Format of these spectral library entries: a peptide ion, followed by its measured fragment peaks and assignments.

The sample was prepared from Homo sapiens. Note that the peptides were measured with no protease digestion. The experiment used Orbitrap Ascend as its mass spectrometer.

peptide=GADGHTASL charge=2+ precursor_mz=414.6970
110.0714 379 H immonium
119.0495 101
120.0809 999
129.0664 100 b2+
129.1025 601
132.1019 162 y1+
136.0759 540
139.0728 62
147.0445 68
156.0772 61
165.0547 241
166.0867 269
173.1290 128
176.1286 69
182.0816 197
201.1240 80 y2-H2O+
207.1246 87
219.1340 312 y2+
235.1190 83
268.0810 58
279.1690 197
292.1052 64
303.1459 93
310.1154 137 internal DGH
326.9662 142
329.1350 74
344.9766 381
350.1874 115
355.8463 72
393.5393 186
400.2199 73
402.9041 67
406.2032 58
407.1519 101
411.1628 161 internal DGHT
421.7200 109
425.6760 77
427.6998 136
436.1970 77
438.1723 58 b5+
464.1895 159
465.6801 82
482.2010 160
521.2079 72 b6-H2O+
539.2224 109 b6+
551.2241 112
557.1924 282
569.2322 116
585.3041 62 y6+
592.2488 107 b7-H2O+
610.2593 106 b7+
656.2586 726
664.3798 80
679.2799 264 b8-H2O+
682.3170 194 y7-H2O+
697.2916 303 b8+
700.3273 402 y7+
740.6834 60
782.5355 188
785.3002 298
794.1281 65
799.5551 533
809.5395 373
870.3229 315
Confidence: 0.99

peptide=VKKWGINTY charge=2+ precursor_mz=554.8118
119.0493 30
120.0808 211
129.1024 377
136.0758 187 Y immonium
165.0550 54
166.0864 151
182.0814 128 y1+
183.1495 31
200.1028 86
216.0984 48
223.1082 40
228.1712 52 b2+
249.1602 39
269.1135 86
276.1346 230
277.1186 121
283.1295 67 y2+
294.1446 59
323.1554 29
348.1566 45
358.6924 32
364.6682 45
379.1615 38 y3-H2O+
389.1500 34
399.1795 45
408.1845 61
450.2773 30
455.7647 26 b8-NH3++
456.2567 38
461.2201 76
480.7143 26
488.2196 47
517.2468 35
523.2642 34
526.3474 40
534.2723 34
542.3459 34 b4+
545.3091 35
591.9167 29
627.3203 45
628.2745 37
645.3033 277
704.3833 31
712.4575 31 b6+
726.3651 35
727.3464 55
740.4052 153
744.3719 431
753.3610 27 y6+
787.4235 28
797.4030 27
798.3884 52
811.4758 61
815.4108 322
826.4949 72 b7+
828.4726 41
839.4787 131
881.4531 310 y7+
926.4342 31
927.5396 143 b8+
943.4659 185
1009.5456 195 y8+
1090.6049 128
1108.6136 999 parent+
Confidence: 0.99

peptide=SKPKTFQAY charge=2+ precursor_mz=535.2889
120.0808 27 F immonium
129.1024 560
136.0758 47 Y immonium
165.0549 60
171.1130 26
182.0815 118 y1+
198.1240 63 b2-H2O+
199.1079 18 b2-NH3+
216.1346 242 b2+
221.1285 12
226.1554 38 internal KP
253.1186 73 y2+
293.1141 10
363.1664 13 y3-H2O+
377.1818 12 internal TFQ
381.1776 11 y3+
430.7526 14
444.7499 31 b8++
445.2294 15
448.2215 10 internal TFQA
474.2721 17 internal PKTF
528.2469 10 y4+
562.3385 10
585.3055 23
602.3315 60 internal PKTFQ
628.3455 11
632.3179 13
645.3734 17
655.3566 16
656.3422 24
673.3671 235 internal PKTFQA
739.3398 18
757.3906 17 y6+
760.4097 12
774.3374 10
777.4634 22
797.4037 14
800.4362 10 b7-NH3+
817.4588 86 b7+
836.4302 28 y7-H2O+
837.4183 72 y7-NH3+
852.4198 20
853.4243 69
854.4418 999 y7+
859.4138 12
884.4326 45
888.5001 85 b8+
1051.5234 28
Confidence: 0.98

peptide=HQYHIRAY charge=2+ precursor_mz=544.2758
110.0714 125 H immonium
129.1024 19
136.0759 45 Y immonium
155.0930 47
165.0549 20
173.0922 11
182.0815 41 y1+
201.0876 11
235.0748 18
249.0985 59 b2-NH3+
266.1252 96 b2+
293.1137 38
330.1864 10 y5++
409.2199 27 y3+
411.1779 23 b3-H2O+
429.1888 21 b3+
453.2487 14
493.2079 12
495.2210 22
522.3046 32 y4+
535.2745 20 parent-H2O++
535.7691 47
659.3634 107 y5+
705.4126 21
748.4542 10
765.3893 42
775.4477 12
776.4490 34
822.4271 366 y6+
827.3876 14
835.4340 40 b6+
852.4256 11
853.4185 12
861.4263 27
905.4964 38
906.4668 26 b7+
924.4807 58
932.4730 104
933.4651 60 y7-NH3+
950.4857 253 y7+
1052.5074 155
1087.5426 999 parent+
Confidence: 0.99

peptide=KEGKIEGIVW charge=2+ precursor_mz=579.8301
120.0808 92
129.1023 254
136.0757 98
159.0918 100 W immonium
165.0549 35
182.0815 36
185.0559 50
188.0707 750
199.0715 62
205.0972 340 y1+
216.0981 373
217.0826 45
226.0824 256
237.1237 76
240.1339 66 b2-H2O+
242.1866 83
244.0930 446
268.1656 43
284.1248 35
298.1402 54 b3-NH3+
304.1660 222 y2+
315.1667 47 b3+
325.1514 35
326.1349 50
343.1615 302
385.2011 36
403.2101 42
412.1828 53
421.2212 54
428.2875 37
439.2328 91
443.2605 45 b4+
464.2887 49
469.2751 44 b9-NH3++
511.2521 42
519.2565 333
539.3216 48 b5-NH3+
556.3472 37 b5+
557.3303 108
598.3572 36
614.3481 68
632.3409 379
656.3989 75
685.3882 68 b6+
727.3993 39
731.4110 152
800.4338 46
810.4726 50
818.4412 740
827.4940 262 a8+
837.4835 37 b8-H2O+
841.4814 90
855.4933 795 b8+
895.4369 39
901.5197 64 y8+
909.5416 149
917.5103 441
926.5668 689 a9+
936.5450 45 b9-H2O+
954.5622 999 b9+
1030.5575 87 y9+
1056.5377 53
1140.6252 97
1158.6510 521 parent+
Confidence: 0.99